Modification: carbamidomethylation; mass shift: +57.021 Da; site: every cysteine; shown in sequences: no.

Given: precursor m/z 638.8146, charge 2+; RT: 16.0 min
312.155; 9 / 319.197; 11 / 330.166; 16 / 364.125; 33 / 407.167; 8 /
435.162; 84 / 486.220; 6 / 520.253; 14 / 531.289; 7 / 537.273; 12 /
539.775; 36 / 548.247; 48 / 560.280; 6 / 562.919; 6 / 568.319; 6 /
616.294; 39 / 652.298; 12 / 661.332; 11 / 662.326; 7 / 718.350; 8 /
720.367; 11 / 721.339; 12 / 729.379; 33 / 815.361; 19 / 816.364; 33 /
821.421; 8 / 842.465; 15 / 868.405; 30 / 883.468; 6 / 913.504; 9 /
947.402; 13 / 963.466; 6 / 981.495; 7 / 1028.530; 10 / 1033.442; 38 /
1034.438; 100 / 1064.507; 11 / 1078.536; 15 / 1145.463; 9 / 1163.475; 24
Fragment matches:
435.16 → b4
548.25 → b5
616.29 → y6
364.13 → b3
729.38 → y7
842.47 → y8
520.25 → a5
661.33 → b6
1028.53 → y10
913.50 → y9
718.35 → b7
407.17 → a4
Match: [Gln->pyro-Glu]-QHDALLGAEDPK (confidence 99%)
Bond coverage: 6 of 11
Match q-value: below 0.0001
Precursor neutral mass: 1275.615 Da
Likely also present: IESMYDSMTAK [z=2] - y3 319.20, b3 330.17, y5 537.27, y6 652.30, y7 815.36

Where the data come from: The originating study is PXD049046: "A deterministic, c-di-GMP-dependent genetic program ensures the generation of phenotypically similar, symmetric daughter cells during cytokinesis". The sample originates from Myxococcus xanthus. Sample details: material: cells; treatment: biotin 100 µM and cephalexin 35 µg/ml; time: 4 h; medium: 1% CTT liquid medium; extract: streptavidin enrichment of biotinylated proteins, on-bead tryptic digest. The sample was digested using trypsin. Instrument and fragmentation method: Orbitrap Exploris 480, HCD.